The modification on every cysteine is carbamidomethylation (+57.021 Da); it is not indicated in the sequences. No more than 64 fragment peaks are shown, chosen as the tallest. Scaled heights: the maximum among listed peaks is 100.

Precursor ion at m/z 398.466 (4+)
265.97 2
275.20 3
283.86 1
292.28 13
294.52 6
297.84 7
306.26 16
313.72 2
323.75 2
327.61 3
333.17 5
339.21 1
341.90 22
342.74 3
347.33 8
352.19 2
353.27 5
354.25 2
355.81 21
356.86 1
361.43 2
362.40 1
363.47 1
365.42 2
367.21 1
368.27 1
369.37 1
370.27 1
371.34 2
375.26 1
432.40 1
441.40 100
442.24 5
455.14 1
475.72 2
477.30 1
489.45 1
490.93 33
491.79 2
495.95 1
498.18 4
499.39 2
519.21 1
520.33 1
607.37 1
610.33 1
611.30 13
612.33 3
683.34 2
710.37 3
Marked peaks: 275.20 [y3 +AGK], 341.90 [y7(2+)], 441.40 [y9(2+) +VV], 490.93 [y10(2+) +V], 498.18 [b4], 611.30 [b5 +L], 306.26 [b5(2+)], 710.37 [b6 +V], 355.81 [b6(2+)], 612.33 [b5 isotope]
Call: VHM(+15.99)NLVVVGHVDAGK
P(correct): 99%
Modifications: oxidation on M3
Chemical formula: C69H115N21O20S
Share of listed intensity explained: 68%
Bond coverage: 5 of 14
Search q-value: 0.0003
Source protein: Elongation factor 1-alpha (Ef-1-alpha) (TCDM_04654, V5DGZ5)
Protein positions: 6-20
Observed mass: 1589.835 Da

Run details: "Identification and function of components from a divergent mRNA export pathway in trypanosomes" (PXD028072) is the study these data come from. The sample was sourced from Trypanosoma cruzi Dm28c. Recorded for this sample: strain: Dm28c; treatment: pull-down bait TcSub2. Digestion protease: trypsin. Measured on LTQ Orbitrap XL ETD. The fragment scans are low resolution (about ±0.5 m/z).